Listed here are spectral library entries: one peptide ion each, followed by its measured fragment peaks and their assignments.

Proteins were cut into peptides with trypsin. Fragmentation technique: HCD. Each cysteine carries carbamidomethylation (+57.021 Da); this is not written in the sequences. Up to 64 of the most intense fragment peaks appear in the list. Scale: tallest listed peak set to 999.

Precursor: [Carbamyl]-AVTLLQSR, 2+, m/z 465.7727
101.071 18 Imm-Q
102.055 14
115.050 131 b1
120.081 65
129.102 21
136.075 12
141.102 12
143.081 12
143.118 99
148.509 18
158.092 16 y1-NH3
159.092 15
171.113 48
173.128 34 int VT-CO
175.119 87 y1
178.318 105
183.113 27 int VT-H2O
186.123 67 a2
187.144 141 int TL-CO
199.180 23 int LL-CO
201.123 32 int VT
214.118 229 b2
215.139 75 int TL
219.174 19
227.175 14 int LL
242.149 27 int LQ
244.165 19
245.124 24 y2-NH3
254.150 53
262.151 75 y2
269.161 14
272.160 22
280.129 12
296.196 17
297.155 309 b3-H2O
315.166 97 b3
339.239 20
355.172 18
356.156 14
372.198 17 y3-H2O
373.183 32 y3-NH3
390.209 228 y3
399.745 27 y7-H2O++
410.240 80 b4-H2O
435.263 30
468.256 12
485.283 25 y4-H2O
486.266 33 y4-NH3
503.293 715 y4
526.831 16
570.371 14
571.335 14
586.366 14
598.367 25 y5-H2O
599.351 15 y5-NH3
616.377 416 y5
631.375 13
673.398 27
699.414 30 y6-H2O
700.399 22 y6-NH3
717.424 999 y6
727.408 40
798.480 16 y7-H2O
816.492 147 y7
Reliability: 90%

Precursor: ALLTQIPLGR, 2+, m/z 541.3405
110.071 37
120.081 201
129.102 61
130.065 34
136.076 72
157.133 400 a2
159.092 72
175.119 74 y1
178.321 56
183.149 70 int IP-CO
185.128 494 b2
187.144 73 int LT-CO
197.128 35 int LT-H2O
199.180 50
211.144 36 int IP
215.139 102 int LT
221.128 85
230.113 108 int TQ
233.165 35
235.119 60
244.108 52
253.191 40
272.172 53
298.212 139 b3
325.187 85 int LTQ-H2O
333.208 32
343.197 107 int LTQ
381.249 44 b4-H2O
392.737 35 y7++
399.210 36
399.260 67 b4
414.234 32
425.251 61 y4-NH3
426.711 69
440.274 104 y8-H2O++
442.277 985 y4
470.247 99
496.816 49 y9-H2O++
509.308 56 b5-H2O
527.318 61 b5
532.334 57 precursor-H2O++
546.289 32
555.336 33
555.361 436 y5
580.319 60
583.331 140
612.782 56
618.302 219
651.393 32
654.404 47
665.409 32
666.393 59 y6-NH3
669.324 32
679.389 44
682.399 151
683.419 504 y6
784.467 999 y7
801.472 34
829.467 78
852.413 210
879.540 71 y8-H2O
897.550 473 y8
981.455 35
1023.543 30
Reliability: 99%

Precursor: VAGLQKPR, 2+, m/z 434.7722
98.984 95
101.071 97 Imm-Q
110.071 307
120.081 146
129.102 276
130.086 94
136.075 89
143.118 441 a2
147.113 133
148.510 62
157.133 62
158.092 56 y1-NH3
162.055 60
171.113 333 b2
173.092 55
175.119 475 y1
178.316 325
178.323 100
183.149 77
187.144 381
205.039 57
210.950 55
215.139 165
228.134 210 b3
240.134 97
242.150 47 int LQ
256.152 66 y4-NH3++
258.144 68
262.151 69
264.145 52
264.647 61
272.171 178 y2
276.155 56
279.137 47
302.092 140
311.182 56
313.223 69
314.207 53
321.208 68 y5++
342.178 64
349.719 328 y6++
359.203 650
362.707 47
385.237 628 y7++
400.266 182 y3
418.219 106
425.261 63
428.238 58
510.313 51 y4-H2O
528.324 440 y4
530.304 101
556.302 228
569.341 51
621.287 49
641.408 108 y5
644.390 55
655.370 319
681.403 54 y6-NH3
698.429 999 y6
699.297 60
718.304 77
735.329 197
769.466 475 y7
845.417 84
Reliability: 99%